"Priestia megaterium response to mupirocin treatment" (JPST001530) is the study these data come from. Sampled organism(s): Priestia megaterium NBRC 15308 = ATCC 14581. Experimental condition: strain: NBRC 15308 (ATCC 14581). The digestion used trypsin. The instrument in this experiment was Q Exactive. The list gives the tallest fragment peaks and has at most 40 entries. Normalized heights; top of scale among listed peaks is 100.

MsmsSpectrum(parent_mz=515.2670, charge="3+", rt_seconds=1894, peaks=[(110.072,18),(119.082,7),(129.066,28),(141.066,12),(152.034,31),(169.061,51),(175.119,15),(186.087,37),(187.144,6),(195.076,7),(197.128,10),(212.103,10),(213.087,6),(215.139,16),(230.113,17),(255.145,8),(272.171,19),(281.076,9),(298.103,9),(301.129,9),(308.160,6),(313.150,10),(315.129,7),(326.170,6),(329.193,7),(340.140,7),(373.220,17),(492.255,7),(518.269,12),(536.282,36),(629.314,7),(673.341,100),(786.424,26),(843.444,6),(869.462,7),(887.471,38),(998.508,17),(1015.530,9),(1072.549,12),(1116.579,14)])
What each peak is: y1 (175.12); y2 (272.17); y3 (373.22); y4 (536.28); y5 (673.34); y6 (786.42); y7 (887.47); y8 (1015.53); y9 (1116.58); b2 (186.09); b3 (315.13); y2-17 (255.15); y4-18 (518.27); y7-18 (869.46); y8-17 (998.51); b2-17 (169.06); b3-17 (298.10); int(LT-28) (187.14); int(LT-18) (197.13); int(TQ-18) (212.10); int(LT) (215.14); int(TQ) (230.11); int(HY) (301.13); Imm-H (110.07)
Candidate sequences:
1. GQELTQTIHYTPR (0.99)
Modifications: none
Molecular formula: C67H106N20O22
Monoisotopic mass: 1542.7791 Da
Precursor error: +0.1 ppm
Matched intensity: 75%
Cleavages seen: 11 of 12
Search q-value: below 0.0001
Protein match: Negative regulator of genetic competence ClpC/MecB (clpC, A0A0B6AUG9)
Taxon: Priestia megaterium
Neutral mass: 1542.779 Da
Stretches of unproven order: G1-Q2